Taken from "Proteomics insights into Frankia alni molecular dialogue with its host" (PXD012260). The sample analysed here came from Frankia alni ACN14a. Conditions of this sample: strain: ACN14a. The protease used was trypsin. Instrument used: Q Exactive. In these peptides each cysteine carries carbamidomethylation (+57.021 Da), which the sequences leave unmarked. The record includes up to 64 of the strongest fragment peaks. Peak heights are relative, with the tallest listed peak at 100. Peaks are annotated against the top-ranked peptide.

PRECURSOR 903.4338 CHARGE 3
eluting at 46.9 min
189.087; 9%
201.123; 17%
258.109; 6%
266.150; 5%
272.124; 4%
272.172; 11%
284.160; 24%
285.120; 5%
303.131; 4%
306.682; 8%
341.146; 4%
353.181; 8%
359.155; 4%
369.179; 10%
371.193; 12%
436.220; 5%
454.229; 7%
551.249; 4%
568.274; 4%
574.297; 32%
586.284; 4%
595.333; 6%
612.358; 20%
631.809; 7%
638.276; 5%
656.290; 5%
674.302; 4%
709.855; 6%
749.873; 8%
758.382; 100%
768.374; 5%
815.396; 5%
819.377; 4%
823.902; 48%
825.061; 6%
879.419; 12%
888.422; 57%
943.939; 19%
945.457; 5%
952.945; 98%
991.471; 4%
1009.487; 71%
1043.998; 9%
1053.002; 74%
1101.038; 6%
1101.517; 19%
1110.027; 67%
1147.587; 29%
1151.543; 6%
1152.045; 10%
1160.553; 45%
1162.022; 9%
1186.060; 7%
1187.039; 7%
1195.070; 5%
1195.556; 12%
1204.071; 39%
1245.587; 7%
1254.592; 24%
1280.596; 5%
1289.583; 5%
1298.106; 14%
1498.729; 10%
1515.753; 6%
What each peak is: 272.172 (y2 +PR); 612.358 (y5 +PSR); 306.682 (y5++); 1147.587 (y10); 574.297 (y10++); 631.809 (y11++ +D); 709.855 (y13++ +GV); 1515.753 (y14 +P); 758.382 (y14++); 823.902 (y15++ +M); 888.422 (y16++ +E); 952.945 (y17++ +E); 1009.487 (y18++ +L); 1053.002 (y19++ +S); 1110.027 (y20++ +N); 1160.553 (y21++ +T); 1204.071 (y22++ +S); 1254.592 (y23++ +T); 1298.106 (y24++ +S); 201.123 (b2 +LS); 595.333 (y5-NH3); 1245.587 (y11-NH3); 1498.729 (y14-NH3); 749.873 (y14-NH3++); 815.396 (y15-NH3++); 879.419 (y16-H2O++); 943.939 (y17-H2O++); 1043.998 (y19-H2O++); 1101.517 (y20-NH3++); 1151.543 (y21-H2O++); 1152.045 (y21-NH3++); 1195.070 (y22-H2O++); 1195.556 (y22-NH3++); 1289.583 (y24-NH3++); 284.160 (b3-H2O); 371.193 (b4-H2O); 586.284 (b6-H2O); 674.302 (b7-NH3); 189.087 (int ST); 272.124 (int GVD); 285.120 (int STN-H2O); 303.131 (int STN); 369.179 (int PGVD)
ID: LSTSTNSLEEMPGVDTTFGEPSRPR
How sure: secure, 99%
Modified residues: none
Chemical formula: C113H182N32O43S
Mass error: +1.3 ppm
Protein match: Uncharacterized protein (FRAAL6767, Q0RAZ8)
Location: 229-253
Organism: Frankia alni
Precursor neutral mass: 2707.280 Da
Residues whose order the peaks leave open: G13-V14, T16-E20, P21-R23, P24-R25